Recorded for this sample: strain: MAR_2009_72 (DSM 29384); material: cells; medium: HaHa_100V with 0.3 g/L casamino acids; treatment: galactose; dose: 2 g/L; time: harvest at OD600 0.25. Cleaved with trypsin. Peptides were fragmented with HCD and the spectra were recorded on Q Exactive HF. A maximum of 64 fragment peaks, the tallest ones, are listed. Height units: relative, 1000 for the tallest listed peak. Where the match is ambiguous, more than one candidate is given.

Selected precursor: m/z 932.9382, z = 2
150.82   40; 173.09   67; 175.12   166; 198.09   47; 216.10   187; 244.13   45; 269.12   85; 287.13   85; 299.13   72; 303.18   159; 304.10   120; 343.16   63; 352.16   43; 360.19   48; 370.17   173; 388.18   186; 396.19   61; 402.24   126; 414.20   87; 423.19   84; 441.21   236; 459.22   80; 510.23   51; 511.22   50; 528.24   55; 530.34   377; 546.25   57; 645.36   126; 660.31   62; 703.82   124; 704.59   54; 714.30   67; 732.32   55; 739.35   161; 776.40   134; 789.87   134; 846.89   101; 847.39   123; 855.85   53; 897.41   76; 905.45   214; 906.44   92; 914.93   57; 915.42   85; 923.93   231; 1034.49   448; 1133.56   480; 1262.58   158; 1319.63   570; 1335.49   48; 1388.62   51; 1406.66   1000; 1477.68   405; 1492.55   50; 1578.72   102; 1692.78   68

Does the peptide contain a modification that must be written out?
None.

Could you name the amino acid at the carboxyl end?
The residue is arginine (R).

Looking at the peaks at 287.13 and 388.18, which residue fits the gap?
Gap: 101.05 | Match: threonine (T) | Residue mass: 101.05

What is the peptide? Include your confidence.
ATNTASGEVEEMDKVQR 99%

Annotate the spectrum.
b2 (173.09), y1 (175.12), int TN-H2O (198.09), int TN (216.10), int DK (244.13), b3-H2O (269.12), b3 (287.13), y2 (303.18), a4 (360.19), b4-H2O (370.17), b4 (388.18), y3 (402.24), b5-H2O (441.21), b5 (459.22), b6-H2O (528.24), y4 (530.34), b6 (546.25), y5 (645.36), y11++ (660.31), y12++ (703.82), b8-H2O (714.30), b8 (732.32), y13++ (739.35), y6 (776.40), y14++ (789.87), y15++ (846.89), y15++ M+1 (847.39), y16++ (897.41), y7 (905.45), parent-H2O++ (923.93), y8 (1034.49), y9 (1133.56), y10 (1262.58), y11 (1319.63), y12-H2O (1388.62), y12 (1406.66), y13 (1477.68), y14 (1578.72), y15 (1692.78)

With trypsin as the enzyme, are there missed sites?
The missed-cleavage count is 1, with no cut after K14.